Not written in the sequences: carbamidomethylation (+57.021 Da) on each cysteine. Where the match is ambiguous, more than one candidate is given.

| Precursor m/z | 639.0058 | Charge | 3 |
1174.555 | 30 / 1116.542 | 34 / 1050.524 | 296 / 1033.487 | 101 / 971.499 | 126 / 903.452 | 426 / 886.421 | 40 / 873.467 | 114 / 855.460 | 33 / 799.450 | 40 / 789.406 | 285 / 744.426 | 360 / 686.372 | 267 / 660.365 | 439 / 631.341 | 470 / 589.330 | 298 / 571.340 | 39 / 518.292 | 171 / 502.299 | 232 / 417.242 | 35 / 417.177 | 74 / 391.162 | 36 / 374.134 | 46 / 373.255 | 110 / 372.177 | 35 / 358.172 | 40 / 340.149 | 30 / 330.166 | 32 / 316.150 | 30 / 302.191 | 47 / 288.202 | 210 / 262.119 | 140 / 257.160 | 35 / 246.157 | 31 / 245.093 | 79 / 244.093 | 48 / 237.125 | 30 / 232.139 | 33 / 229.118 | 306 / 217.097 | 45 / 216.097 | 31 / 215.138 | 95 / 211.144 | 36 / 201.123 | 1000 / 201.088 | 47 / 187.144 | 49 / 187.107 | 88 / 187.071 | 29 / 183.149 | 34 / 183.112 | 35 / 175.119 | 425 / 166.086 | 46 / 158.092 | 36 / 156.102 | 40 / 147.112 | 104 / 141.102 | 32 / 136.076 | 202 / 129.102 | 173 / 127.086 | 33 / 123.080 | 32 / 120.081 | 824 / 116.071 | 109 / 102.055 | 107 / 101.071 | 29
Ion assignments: 175.12 -> y1 | 373.26 -> y3 | 502.30 -> y4 | 631.34 -> y5 | 744.43 -> y6 | 873.47 -> y7 | 1116.54 -> y10 | 571.34 -> b5 | 686.37 -> b6 | 799.45 -> b7 | 971.50 -> b9 | 158.09 -> y1-NH3 | 257.16 -> y2-NH3 | 855.46 -> y7-H2O | 211.14 -> b2-NH3 | 244.09 -> int(GDA) | 330.17 -> int(VET) | 372.18 -> int(EIE) | 102.06 -> immonium E
Assignment: KVETIDIGDAEIEEVVR
How sure: 99%
Modified residues: none; Theoretical neutral mass: 1913.9946 Da; Precursor mass error: +0.5 ppm; Share of listed intensity explained: 29%; Cleavages seen: 10 of 16; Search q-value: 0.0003; Source protein: AAA+ ATPase domain-containing protein (PHATRDRAFT_44478, B7FU93); Measured neutral mass: 1913.996 Da; Stretches of unproven order: K1-I5, G8-D9
Further peaks fit a co-eluting peptide: DIFNEAATELR, 2+, precursor 639.82. Ions: 229.12 -> b2 | 288.20 -> y2 | 417.24 -> y3 | 518.29 -> y4 | 589.33 -> y5 | 660.37 -> y6 | 789.41 -> y7 | 903.45 -> y8 | 1050.52 -> y9

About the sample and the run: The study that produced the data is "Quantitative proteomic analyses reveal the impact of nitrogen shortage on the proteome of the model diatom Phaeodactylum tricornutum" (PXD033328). The sample was taken from Phaeodactylum tricornutum. Sample conditions: strain: Pt1 CCMP2561; material: cells; time: 7 days. The peptides result from digestion with trypsin. The peptide ions were fragmented by HCD; the mass spectrometer was Q Exactive HF.